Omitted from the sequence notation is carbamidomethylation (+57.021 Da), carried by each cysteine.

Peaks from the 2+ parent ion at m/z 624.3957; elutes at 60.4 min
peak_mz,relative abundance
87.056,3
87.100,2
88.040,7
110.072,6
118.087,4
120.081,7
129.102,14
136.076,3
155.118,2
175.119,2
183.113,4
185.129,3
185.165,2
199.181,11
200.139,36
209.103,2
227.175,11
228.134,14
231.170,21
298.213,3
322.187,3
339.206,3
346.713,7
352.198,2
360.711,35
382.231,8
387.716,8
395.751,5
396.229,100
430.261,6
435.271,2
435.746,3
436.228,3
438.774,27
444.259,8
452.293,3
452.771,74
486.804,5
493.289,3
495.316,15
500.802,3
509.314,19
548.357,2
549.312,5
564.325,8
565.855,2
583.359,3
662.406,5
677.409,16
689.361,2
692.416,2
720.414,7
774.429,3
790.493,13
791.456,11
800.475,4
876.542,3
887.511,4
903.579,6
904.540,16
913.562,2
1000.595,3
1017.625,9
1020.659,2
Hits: {"NLKNLHALILV": "very strong"}
Modifications: none
Formula: C58H102N16O14
Calculated monoisotopic mass: 1246.7761 Da
Share of listed intensity explained: 70%
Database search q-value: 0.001
Source protein: Decorin (DCN, P07585)
Protein positions: 103-113
Organism: Homo sapiens
Neutral mass: 1246.777 Da
Peak annotations:
y1 +V: 118.087
y2 +L: 231.170
y9: 1020.659
b2 +NL: 228.134
b5 +KNL: 583.359
b6 +H: 720.414
b6^2+: 360.711
b7 +A: 791.456
b7^2+: 396.229
b8 +L: 904.540
b8^2+: 452.771
b9 +I: 1017.625
b9^2+: 509.314
b10^2+ +L: 565.855
b3-NH3: 339.206
b6-NH3^2+: 352.198
b7-NH3: 774.429
b7-NH3^2+: 387.716
b8-NH3: 887.511
b8-NH3^2+: 444.259
b9-NH3: 1000.595
b9-NH3^2+: 500.802
a1: 87.056
a2: 200.139
a6: 692.416
a8: 876.542
int(AL): 185.129
int(LI-CO): 199.181
int(HA): 209.103
int(LI): 227.175
int(ALI): 298.213
int(LHA): 322.187
int(LHAL): 435.271
int(NLHA): 436.228
int(KNLH): 493.289
imm H: 110.072

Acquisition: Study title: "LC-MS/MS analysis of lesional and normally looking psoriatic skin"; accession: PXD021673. The sample is from Homo sapiens. Conditions of this sample: material: healthy skin; clinical group: healthy volunteer. Enzyme used for proteolysis: trypsin. Acquisition: HCD on Q Exactive.